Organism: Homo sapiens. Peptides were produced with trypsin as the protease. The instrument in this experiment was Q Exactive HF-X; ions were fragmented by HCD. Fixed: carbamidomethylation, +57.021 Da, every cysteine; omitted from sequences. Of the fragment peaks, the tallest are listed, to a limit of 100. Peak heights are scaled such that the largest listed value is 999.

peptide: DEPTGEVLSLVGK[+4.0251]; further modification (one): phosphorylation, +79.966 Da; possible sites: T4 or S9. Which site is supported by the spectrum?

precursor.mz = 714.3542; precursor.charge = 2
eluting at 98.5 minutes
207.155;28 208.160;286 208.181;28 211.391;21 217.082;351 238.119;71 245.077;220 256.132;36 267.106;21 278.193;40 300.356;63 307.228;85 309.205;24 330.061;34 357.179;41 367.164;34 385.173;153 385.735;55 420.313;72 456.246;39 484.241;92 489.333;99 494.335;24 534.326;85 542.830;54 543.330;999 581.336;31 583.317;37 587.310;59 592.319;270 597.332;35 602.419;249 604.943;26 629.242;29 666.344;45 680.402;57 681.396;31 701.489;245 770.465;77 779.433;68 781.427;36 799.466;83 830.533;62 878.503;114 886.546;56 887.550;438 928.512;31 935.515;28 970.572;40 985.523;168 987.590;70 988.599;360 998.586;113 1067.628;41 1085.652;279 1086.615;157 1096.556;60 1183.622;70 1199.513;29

A modification at S9 accounts for y5 at 587.310, y7 at 799.466 and y9 at 985.523, whereas one at T4 does not. Site: S9. Peptide: DEPTGEVLS[+79.9663]LVGK[+4.0251].

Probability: 0.99
Annotation: y11-H3PO4^2 543.330 | y9-H3PO4 887.550 | y10-H3PO4 988.599 | a2 217.082 | y2 208.160 | y11-H3PO4 1085.652 | y11^2 592.319 | y6-H3PO4 602.419 | y7-H3PO4 701.489 | b2 245.077 | y9 985.523 | internal EPTG 385.173 | y5-H3PO4 489.333 | internal PTGEV 484.241 | y3 307.228 | y7 799.466 | y4 420.313 | internal PTG-H2O 238.119 | y11 1183.622 | y8-H3PO4 830.533 | y5 587.310 | y8-NH3^2 456.246 | y11-H2O^2 583.317 | internal PTG 256.132 | y8 928.512 | b6 629.242